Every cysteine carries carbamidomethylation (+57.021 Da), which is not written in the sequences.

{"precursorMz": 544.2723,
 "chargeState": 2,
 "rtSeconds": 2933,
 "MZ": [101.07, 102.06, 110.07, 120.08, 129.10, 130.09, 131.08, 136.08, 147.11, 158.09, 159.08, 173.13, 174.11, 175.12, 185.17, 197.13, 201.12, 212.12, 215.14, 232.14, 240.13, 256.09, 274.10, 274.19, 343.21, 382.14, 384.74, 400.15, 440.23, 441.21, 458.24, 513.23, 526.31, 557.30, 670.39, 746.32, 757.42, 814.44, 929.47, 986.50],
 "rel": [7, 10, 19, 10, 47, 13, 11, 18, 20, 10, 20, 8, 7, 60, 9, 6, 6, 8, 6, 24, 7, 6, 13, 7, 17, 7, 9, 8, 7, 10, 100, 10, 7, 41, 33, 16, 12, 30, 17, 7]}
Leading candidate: TGN(+0.98)GSLVPEGR (0.99)
Mods: deamidation on N3; Theoretical neutral mass: 1086.5306 Da; Mass error: -0.5 ppm; Cleavages seen: 9 of 10; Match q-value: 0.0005
Annotation:
mz,ion
102.06,imm. E
131.08,a2
158.09,y1-NH3
159.08,b2
173.13,internal-SL-CO
175.12,y1
197.13,internal-VP
201.12,internal-SL
232.14,y2
256.09,b3-H2O
274.10,b3
400.15,b5-H2O
440.23,y4-H2O
441.21,y4-NH3
458.24,y4
513.23,b6-H2O
557.30,y5
670.39,y6
757.42,y7
814.44,y8
929.47,y9
986.50,y10

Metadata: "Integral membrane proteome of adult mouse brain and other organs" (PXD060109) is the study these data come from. Sample source (organism): Mus musculus. Label-free quantitative proteomics of integral membrane fractions from brain and other organs of adult wild-type mice, used to compare the abundance of calcium transport systems (PMCA, NCX, SERCA) across tissues. There is one run per tissue. Recorded for this sample: genotype: wild type; material: forebrain; extract: integral membrane fraction (carbonate-extracted); time: adult. The digesting enzyme was trypsin.